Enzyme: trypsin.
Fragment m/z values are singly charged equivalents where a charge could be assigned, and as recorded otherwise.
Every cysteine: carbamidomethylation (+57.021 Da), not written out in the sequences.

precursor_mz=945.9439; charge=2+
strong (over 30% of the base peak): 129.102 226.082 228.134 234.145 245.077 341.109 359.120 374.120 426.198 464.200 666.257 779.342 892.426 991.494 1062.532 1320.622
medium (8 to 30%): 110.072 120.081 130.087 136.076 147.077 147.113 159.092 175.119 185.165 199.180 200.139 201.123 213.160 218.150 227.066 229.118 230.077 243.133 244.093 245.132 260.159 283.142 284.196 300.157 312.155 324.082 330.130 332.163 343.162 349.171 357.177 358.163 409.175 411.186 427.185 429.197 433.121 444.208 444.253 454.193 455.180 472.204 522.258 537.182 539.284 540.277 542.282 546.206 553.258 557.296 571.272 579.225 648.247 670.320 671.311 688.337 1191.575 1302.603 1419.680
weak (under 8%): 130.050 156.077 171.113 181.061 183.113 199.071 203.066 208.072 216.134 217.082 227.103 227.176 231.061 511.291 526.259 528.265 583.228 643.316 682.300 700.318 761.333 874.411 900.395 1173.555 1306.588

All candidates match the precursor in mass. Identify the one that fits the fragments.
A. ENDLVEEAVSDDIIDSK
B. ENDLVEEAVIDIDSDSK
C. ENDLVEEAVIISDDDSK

C, i.e. ENDLVEEAVIISDDDSK. The b and y ions that match come to 15 for A, 16 for B and 19 for C.

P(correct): 99%
Annotation: 666.257 = y6; 341.109 = b3-H2O; 359.120 = b3; 779.342 = y7; 892.426 = y8; 1320.622 = y12; 991.494 = y9; 226.082 = b2-H2O; 234.145 = y2; 1062.532 = y10; 464.200 = y4; 129.102 = y1-H2O; 472.204 = b4; 454.193 = b4-H2O; 227.066 = b2-NH3; 1419.680 = y13; 579.225 = y5; 229.118 = int DL; 1191.575 = y11; 429.197 = int VEEA; 553.258 = b5-H2O; 201.123 = int IS; 349.171 = y3; 147.113 = y1; 444.208 = a4; 343.162 = int NDL; 1302.603 = y12-H2O; 213.160 = int LV; 330.130 = int EEA; 244.093 = b2; 455.180 = b4-NH3; 648.247 = y6-H2O; 130.087 = y1-NH3; 358.163 = int VEE; 284.196 = int AVI; 230.077 = int ND; 433.121 = int SDDD; 185.165 = int LV-CO; 300.157 = int EAV; 199.180 = int II-CO; 571.272 = b5; 761.333 = y7-H2O; 227.176 = int II; 682.300 = b6-H2O; 874.411 = y8-H2O; 700.318 = b6; 1173.555 = y11-H2O; 900.395 = b8; 203.066 = int SD; 183.113 = int IS-H2O; 231.061 = int DD; 216.134 = y2-H2O; 171.113 = int AV